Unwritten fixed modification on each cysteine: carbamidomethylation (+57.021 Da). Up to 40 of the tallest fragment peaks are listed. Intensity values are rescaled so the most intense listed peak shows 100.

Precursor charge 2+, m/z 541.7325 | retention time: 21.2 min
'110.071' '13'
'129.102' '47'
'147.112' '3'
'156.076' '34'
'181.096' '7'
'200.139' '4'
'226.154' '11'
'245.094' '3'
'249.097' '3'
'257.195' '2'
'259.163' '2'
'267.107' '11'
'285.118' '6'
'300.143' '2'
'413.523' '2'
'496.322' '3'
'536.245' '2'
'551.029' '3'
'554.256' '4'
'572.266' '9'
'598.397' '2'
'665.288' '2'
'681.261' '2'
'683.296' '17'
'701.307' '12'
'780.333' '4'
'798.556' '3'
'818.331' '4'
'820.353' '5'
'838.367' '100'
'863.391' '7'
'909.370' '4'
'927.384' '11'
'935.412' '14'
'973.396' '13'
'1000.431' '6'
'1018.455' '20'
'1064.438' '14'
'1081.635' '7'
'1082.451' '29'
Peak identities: {"y1 +H": 156.076, "y2 +E": 285.118, "y5 +STV": 572.266, "y6 +E": 701.307, "y7 +H": 838.367, "y8 +P": 935.412, "b2 +M(ox)P": 245.094, "b8": 927.384, "y2-H2O": 267.107, "y5-H2O": 554.256, "y6-H2O": 683.296, "y7-H2O": 820.353, "b2-CH4SO": 181.096, "b6-H2O": 681.261, "b7-H2O": 780.333, "b8-CH4SO": 863.391, "b8-H2O": 909.370, "precursor": 1082.451, "imm(H)": 110.071}
Call: M(ox)PHESTVEH
Conf.: 99%
Next best: none found
Modifications: oxidation on M1; Chemical formula: C44H67N13O17S; Monoisotopic mass: 1081.4499 Da; Precursor mass error: +0.5 ppm; Matched intensity: 66%; Bonds covered: 6 of 8; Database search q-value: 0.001; Protein match: Cytosolic purine 5'-nucleotidase (NT5C2, P49902); Position in protein: 484-492

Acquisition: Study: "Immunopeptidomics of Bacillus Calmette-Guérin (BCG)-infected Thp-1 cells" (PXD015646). Sample conditions: organism: Homo sapiens infected with Mycobacterium bovis BCG; strain: THP-1; material: macrophage-like cells (PMA-differentiated); treatment: infection with BCG-GFP; extract: HLA class I-bound peptides (W6/32 immunoprecipitation); fraction: pooled even HPLC fractions. Take into account that no protease digestion was applied to these peptides. Mass spectrometer used: Orbitrap Fusion Lumos.